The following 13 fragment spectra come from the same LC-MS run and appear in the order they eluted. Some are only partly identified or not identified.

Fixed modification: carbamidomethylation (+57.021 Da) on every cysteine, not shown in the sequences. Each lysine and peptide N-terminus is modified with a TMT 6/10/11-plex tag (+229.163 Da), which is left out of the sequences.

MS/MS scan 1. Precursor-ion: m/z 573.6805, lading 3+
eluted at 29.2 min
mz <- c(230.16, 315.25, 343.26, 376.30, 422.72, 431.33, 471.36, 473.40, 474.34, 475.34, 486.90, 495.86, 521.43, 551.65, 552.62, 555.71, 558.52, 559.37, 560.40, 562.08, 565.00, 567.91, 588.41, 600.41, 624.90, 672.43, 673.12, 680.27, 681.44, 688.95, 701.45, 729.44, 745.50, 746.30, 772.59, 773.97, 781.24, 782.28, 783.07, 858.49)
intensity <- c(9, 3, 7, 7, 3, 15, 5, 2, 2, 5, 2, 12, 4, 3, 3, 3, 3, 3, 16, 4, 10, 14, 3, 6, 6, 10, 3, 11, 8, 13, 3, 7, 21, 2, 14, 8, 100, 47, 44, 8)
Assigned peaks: y1 376.30, y3^2+ 431.33, y4^2+ 495.86, y5^2+ 560.40, y6^2+ 624.90, y7^2+ 688.95, b1 343.26, b2 471.36, b3 600.41, b4 729.44, b5 858.49, b7^2+ 672.43, y4-18^2+ 486.90, a1 315.25, parent-18^3+ 567.91
Best candidate: LQEEEQKK (high, 99%)
Elemental formula: C67[13C]12H134N15[15N]3O23
Monoisotopic mass: 1718.0183 Da
Cleavages seen: 6 of 7

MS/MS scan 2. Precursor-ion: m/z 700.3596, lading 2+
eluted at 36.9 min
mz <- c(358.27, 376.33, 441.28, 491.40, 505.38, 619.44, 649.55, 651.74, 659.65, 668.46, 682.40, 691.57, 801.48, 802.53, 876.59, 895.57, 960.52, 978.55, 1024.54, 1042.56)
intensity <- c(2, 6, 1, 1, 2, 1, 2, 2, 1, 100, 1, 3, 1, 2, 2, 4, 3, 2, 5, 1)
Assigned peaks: y1 376.33, y2 491.40, y5 895.57, b2 505.38, parent-18^2+ 691.57
Best candidate: QM(+15.99)PFCDK (fairly high, 90%)
Elemental formula: C55[13C]8H100N12[15N]2O17S2
Monoisotopic mass: 1398.7041 Da
Cleavages seen: 3 of 6

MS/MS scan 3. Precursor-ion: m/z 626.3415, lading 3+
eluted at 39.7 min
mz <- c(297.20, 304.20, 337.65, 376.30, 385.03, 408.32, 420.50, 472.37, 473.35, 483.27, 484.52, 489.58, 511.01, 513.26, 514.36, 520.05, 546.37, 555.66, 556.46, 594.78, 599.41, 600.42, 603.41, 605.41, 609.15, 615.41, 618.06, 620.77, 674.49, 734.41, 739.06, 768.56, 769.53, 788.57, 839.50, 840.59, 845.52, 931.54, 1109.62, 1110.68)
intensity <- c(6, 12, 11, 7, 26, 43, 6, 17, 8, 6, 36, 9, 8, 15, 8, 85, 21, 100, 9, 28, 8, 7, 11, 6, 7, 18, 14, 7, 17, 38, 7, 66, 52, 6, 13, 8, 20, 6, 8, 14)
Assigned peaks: y4 472.37, y7 768.56, y7^2+ 385.03, y8 839.50, y8^2+ 420.50, b10^2+ 520.05, b11 1109.62, b11^2+ 555.66, b10-18^2+ 511.01, b11-18^2+ 546.37, a5 599.41, y10^2+ or b9^2+ 484.52, parent-18^3+ 620.77, y8 iso1 840.59
Best candidate: ASPAAPADGAAPAQPSIR (fairly high, 90%)
Elemental formula: C78[13C]4H134N23[15N]O26
Monoisotopic mass: 1876.0006 Da
Cleavages seen: 3 of 17

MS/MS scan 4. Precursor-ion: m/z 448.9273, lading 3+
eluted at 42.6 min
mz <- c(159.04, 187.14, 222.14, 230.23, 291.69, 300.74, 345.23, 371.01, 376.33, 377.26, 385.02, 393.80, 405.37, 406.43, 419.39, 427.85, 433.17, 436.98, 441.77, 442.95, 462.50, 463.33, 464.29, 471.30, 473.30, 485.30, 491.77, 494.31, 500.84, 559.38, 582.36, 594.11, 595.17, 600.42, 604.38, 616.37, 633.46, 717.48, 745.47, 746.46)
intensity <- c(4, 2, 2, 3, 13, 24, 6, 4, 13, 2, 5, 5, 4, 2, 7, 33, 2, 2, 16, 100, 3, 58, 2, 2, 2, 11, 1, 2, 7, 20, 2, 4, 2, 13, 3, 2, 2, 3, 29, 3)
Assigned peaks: y1 376.33, y2 463.33, y3 600.42, y4^2+ 393.80, y6^2+ 500.84, b1 345.23, b3 559.38, b4 745.47, b6^2+ 485.30, y3^2+ or y5^3+ 300.74, parent-18^3+ 442.95, y1 iso1 377.26, y2 iso1 464.29, b4 iso1 746.46
Best candidate: DTLWHSK (high, 99%)
Elemental formula: C56[13C]8H99N13[15N]2O16
Monoisotopic mass: 1343.7603 Da
Cleavages seen: 5 of 6

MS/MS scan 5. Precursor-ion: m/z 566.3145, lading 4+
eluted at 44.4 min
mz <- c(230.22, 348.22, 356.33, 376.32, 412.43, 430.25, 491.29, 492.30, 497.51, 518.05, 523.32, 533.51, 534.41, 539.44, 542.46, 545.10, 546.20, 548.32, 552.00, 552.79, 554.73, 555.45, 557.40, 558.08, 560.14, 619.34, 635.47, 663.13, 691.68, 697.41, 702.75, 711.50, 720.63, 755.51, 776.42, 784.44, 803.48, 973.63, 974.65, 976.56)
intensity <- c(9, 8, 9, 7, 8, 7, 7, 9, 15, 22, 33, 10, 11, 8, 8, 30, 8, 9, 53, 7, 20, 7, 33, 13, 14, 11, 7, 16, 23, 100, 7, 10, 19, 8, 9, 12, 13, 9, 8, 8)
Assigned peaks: y1 376.32, y4^2+ 497.51, y6^2+ 619.34, y7^2+ 663.13, y8^2+ 720.63, y9^2+ 784.44, y9^3+ 523.32, b2 430.25, b4^2+ 348.22, b9^2+ 635.47, b10^2+ 691.68, y4-17 976.56, y8-18^2+ 711.50, a3 539.44
Best candidate: AEHQQDSEDLFKK (high, 98%)
Elemental formula: C91[13C]12H163N22[15N]3O31
Monoisotopic mass: 2261.2260 Da
Cleavages seen: 8 of 12

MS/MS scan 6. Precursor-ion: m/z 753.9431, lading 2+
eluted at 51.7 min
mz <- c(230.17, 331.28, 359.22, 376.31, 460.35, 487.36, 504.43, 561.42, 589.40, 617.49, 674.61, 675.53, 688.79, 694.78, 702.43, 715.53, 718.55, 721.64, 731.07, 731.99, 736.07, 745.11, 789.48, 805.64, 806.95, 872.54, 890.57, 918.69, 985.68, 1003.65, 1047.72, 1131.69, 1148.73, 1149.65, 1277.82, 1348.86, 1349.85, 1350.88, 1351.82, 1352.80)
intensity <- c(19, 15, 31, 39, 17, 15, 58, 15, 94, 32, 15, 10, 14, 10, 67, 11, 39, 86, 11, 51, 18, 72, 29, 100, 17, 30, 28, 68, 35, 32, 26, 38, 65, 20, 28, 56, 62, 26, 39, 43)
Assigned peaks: y1 376.31, y2 504.43, y3 617.49, y4 718.55, y5 805.64, y6 918.69, y7 1047.72, y8 1148.73, b1 359.22, b2 460.35, b3 589.40, b4 702.43, b5 789.48, b6 890.57, b7 1003.65, b8 1131.69, y2-17 487.36, b6-18 872.54, a1 331.28, a3 561.42, parent-18^2+ 745.11, y8 iso1 1149.65
Best candidate: ETEISTIQK (high, 99%)
Elemental formula: C60[13C]8H117N13[15N]2O22
Monoisotopic mass: 1505.8707 Da
Cleavages seen: 8 of 8

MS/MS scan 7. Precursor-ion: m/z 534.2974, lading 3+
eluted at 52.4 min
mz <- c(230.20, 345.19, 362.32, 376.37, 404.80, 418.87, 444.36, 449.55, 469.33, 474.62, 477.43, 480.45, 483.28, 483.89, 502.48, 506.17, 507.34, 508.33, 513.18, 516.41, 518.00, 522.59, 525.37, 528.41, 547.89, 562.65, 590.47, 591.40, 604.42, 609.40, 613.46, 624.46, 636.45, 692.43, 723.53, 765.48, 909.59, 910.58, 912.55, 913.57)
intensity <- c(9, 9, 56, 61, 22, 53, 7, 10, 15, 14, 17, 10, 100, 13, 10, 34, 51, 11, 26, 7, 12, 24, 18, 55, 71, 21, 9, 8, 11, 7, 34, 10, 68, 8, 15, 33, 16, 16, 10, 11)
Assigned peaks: y1 376.37, y2 507.34, y3 636.45, y4 765.48, b2 480.45, b3 609.40, b4 723.53, b4^2+ 362.32, b5^2+ 418.87, b6^2+ 483.28, b7^2+ 547.89, b8^2+ 613.46, b8-18^2+ 604.42, parent-18^3+ 528.41, y2 iso1 508.33
Best candidate: LHENLEEMK (high, 98%)
Elemental formula: C64[13C]8H119N15[15N]2O21S
Monoisotopic mass: 1599.8696 Da
Cleavages seen: 7 of 8

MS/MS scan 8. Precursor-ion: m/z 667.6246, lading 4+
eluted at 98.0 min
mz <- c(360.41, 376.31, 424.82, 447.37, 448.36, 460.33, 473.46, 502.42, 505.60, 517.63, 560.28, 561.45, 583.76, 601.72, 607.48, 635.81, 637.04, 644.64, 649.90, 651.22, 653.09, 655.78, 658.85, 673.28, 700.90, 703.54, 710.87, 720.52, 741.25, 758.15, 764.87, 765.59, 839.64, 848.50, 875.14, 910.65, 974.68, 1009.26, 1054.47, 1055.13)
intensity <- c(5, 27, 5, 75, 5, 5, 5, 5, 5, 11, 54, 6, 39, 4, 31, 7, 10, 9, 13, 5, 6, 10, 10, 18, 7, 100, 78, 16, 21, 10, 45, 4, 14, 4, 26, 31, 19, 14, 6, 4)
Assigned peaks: y1 376.31, y2 447.37, y3 560.28, y4 720.52, y5 848.50, y5^2+ 424.82, y6^2+ 460.33, b7^2+ 637.04, b8^2+ 700.90, b9^2+ 758.15, b10^2+ 839.64, b11^2+ 875.14, b12^2+ 910.65, b13^2+ 974.68, b14^2+ 1054.47, y2 iso1 448.36, y3 iso1 561.45
Best candidate: KEENTLVQNYAAQCIAK (high, 99%)
Elemental formula: C108[13C]12H198N27[15N]3O35S
Monoisotopic mass: 2666.4670 Da
Cleavages seen: 10 of 16

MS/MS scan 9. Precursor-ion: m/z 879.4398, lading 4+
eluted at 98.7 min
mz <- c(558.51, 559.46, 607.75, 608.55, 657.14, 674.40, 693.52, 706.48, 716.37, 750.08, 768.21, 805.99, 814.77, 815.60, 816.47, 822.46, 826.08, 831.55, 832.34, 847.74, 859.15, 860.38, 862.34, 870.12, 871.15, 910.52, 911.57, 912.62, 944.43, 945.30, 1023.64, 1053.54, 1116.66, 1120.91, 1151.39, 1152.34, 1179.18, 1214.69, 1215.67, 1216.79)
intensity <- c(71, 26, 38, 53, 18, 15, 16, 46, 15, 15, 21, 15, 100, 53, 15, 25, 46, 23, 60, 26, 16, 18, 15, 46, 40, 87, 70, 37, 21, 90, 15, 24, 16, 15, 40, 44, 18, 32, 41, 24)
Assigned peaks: y5 910.52, y6 1023.64, y18^2+ 1151.39, b8^2+ 558.51, b9 1214.69, b9^2+ 607.75, b15^2+ 944.43, b21^3+ 831.55
Best candidate: SRPSEAEEVPVSFDQPPEGSHLPCYNK (fairly high, 90%)
Elemental formula: C148[13C]8H238N38[15N]2O50S
Monoisotopic mass: 3513.7240 Da
Cleavages seen: 5 of 26

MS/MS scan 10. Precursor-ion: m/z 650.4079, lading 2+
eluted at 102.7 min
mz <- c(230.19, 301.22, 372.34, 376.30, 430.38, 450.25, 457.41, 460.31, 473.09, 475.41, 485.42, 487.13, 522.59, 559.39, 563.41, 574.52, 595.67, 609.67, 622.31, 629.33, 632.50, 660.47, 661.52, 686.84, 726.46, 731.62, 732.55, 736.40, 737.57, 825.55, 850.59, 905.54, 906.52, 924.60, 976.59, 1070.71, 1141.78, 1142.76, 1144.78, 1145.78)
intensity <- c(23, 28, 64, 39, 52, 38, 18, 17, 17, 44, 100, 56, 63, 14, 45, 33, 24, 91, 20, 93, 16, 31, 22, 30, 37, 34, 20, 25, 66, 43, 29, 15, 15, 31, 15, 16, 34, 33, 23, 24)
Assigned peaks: y1 376.30, y2 475.41, y3 574.52, y4 737.57, y5 850.59, b2 450.25, b3 563.41, b4 726.46, b5 825.55, b6 924.60, y2-18 457.41, b6-18 906.52
Best candidate: GYIYVVK (high, 99%)
Elemental formula: C58[13C]8H104N10[15N]2O14
Monoisotopic mass: 1298.8004 Da
Cleavages seen: 5 of 6

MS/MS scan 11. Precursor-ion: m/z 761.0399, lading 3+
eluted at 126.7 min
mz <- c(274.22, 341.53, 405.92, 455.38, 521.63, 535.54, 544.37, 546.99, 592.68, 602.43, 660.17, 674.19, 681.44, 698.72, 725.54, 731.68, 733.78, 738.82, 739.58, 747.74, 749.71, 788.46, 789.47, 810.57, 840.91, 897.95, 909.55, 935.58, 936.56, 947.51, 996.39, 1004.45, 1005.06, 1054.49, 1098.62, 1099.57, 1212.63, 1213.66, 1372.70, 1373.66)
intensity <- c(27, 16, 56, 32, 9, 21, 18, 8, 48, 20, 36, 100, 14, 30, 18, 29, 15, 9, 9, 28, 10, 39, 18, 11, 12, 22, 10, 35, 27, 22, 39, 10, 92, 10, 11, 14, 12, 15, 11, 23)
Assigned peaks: y2 274.22, y5 602.43, y6 788.46, y7 935.58, y8 1098.62, y9 1212.63, y10 1372.70, b4 544.37, b5 681.44, b5^2+ 341.53, b6 810.57, b6^2+ 405.92, b7 909.55, b7^2+ 455.38, b8^2+ 535.54, b9^2+ 592.68, b10^2+ 674.19, b11^2+ 747.74, b15^2+ 1004.45, b16^2+ 1054.49, y6 iso1 789.47, y7 iso1 936.56
Best candidate: GVTGHEVCNYFWNVDVR (high, 99%)
Elemental formula: C99[13C]4H150N27[15N]O29S
Monoisotopic mass: 2280.0949 Da
Cleavages seen: 11 of 16

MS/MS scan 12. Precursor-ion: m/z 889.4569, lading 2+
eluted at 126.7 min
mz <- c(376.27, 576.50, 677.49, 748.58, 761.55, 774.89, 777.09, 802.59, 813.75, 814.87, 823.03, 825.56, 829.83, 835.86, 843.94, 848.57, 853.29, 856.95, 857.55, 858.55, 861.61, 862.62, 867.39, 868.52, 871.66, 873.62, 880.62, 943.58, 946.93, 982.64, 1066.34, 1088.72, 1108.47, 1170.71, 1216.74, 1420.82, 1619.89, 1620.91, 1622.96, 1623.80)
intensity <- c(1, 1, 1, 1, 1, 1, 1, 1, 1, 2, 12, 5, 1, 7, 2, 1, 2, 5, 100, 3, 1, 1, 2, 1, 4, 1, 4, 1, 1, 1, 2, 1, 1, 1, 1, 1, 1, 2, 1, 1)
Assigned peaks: y6 835.86, parent-18^2+ 880.62
Best candidate: QCMM(+15.99)FSATLSK (low, 45%); else QCM(+15.99)MFSATLSK (low, 45%)
The site of the modification is ambiguous.

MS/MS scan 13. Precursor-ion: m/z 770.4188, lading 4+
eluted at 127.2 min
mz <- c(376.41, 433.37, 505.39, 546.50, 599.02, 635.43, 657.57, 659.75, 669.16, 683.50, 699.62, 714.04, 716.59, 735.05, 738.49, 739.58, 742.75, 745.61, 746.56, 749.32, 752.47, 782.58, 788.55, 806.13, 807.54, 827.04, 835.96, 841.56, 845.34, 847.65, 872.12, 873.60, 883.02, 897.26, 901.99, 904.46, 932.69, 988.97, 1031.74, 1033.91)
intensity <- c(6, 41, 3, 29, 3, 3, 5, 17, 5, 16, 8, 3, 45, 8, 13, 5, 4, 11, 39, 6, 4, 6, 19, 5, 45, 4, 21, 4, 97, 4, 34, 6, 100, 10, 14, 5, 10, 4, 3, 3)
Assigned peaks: y1 376.41, y2 433.37, y3 546.50, y5 716.59, y7 932.69, y8 1031.74, y11^2+ 669.16, y12^2+ 847.65, y13^2+ 897.26, y15^2+ 1033.91, b4 752.47, b10^2+ 872.12, b15^3+ 745.61, b16^3+ 788.55, b17^3+ 807.54, b18^3+ 845.34, b19^3+ 883.02, y5-17 699.62, b13^3+ or y15-18^3+ 683.50
Best candidate: FTNCTCCIVKPHAVSEGLLGK (high, 99%)
Elemental formula: C126[13C]12H227N32[15N]3O37S3
Monoisotopic mass: 3077.6433 Da
Cleavages seen: 13 of 20

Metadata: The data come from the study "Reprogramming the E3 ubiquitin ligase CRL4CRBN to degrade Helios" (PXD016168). The material is from Homo sapiens. Recorded for this sample: run type: fraction series; strain: Jurkat; material: cells; health: T-cell acute lymphoblastic leukemia cell line; time: 4 hours; tmt channels: vehicle (DMSO) x3, ALV1 1 µM, ALV2 1 µM; fraction: 17. Protease for the digest: trypsin. Fragment spectra were generated by CID and measured on Orbitrap Fusion Lumos. Fragment m/z values are accurate only to about 0.5.